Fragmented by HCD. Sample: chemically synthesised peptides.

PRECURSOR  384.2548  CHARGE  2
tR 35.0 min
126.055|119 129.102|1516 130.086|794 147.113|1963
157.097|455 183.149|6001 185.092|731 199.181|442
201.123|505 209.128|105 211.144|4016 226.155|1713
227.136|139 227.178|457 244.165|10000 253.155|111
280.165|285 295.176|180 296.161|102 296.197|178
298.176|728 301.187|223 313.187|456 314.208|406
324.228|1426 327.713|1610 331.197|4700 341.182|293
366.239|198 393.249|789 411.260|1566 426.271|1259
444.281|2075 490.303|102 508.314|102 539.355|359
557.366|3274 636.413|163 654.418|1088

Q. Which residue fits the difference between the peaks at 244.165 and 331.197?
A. The interval measures 87.032 and matches serine (S), residue mass 87.032.

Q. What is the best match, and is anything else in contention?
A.
1. LPLLSPK (prob. 99%)

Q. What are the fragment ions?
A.
244.165 → y2
183.149 → a2
331.197 → y3
211.144 → b2
557.366 → y5
444.281 → y4
147.113 → y1
226.155 → y2-18
327.713 → y6(2+)
411.260 → internal PLLS
129.102 → y1-18
324.228 → b3
426.271 → y4-18
654.418 → y6
130.086 → y1-17
185.092 → internal SP
298.176 → internal LSP
201.123 → internal LS
313.187 → y3-18
157.097 → internal SP-28
314.208 → internal LLS
539.355 → y5-18
280.165 → internal LSP-18
296.197 → internal LLS-18
636.413 → y6-18
227.136 → y2-17
508.314 → internal PLLSP

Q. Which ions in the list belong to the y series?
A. y1, y2, y3, y4, y5 and y6.

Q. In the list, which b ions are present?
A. b2 and b3.

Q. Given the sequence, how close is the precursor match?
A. The error is -0.3 ppm relative to the theoretical m/z of 384.2549.

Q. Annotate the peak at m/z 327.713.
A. The peak at m/z 327.713 comes from y6(2+), that is, the last 6 residues (PLLSPK), charge 2+.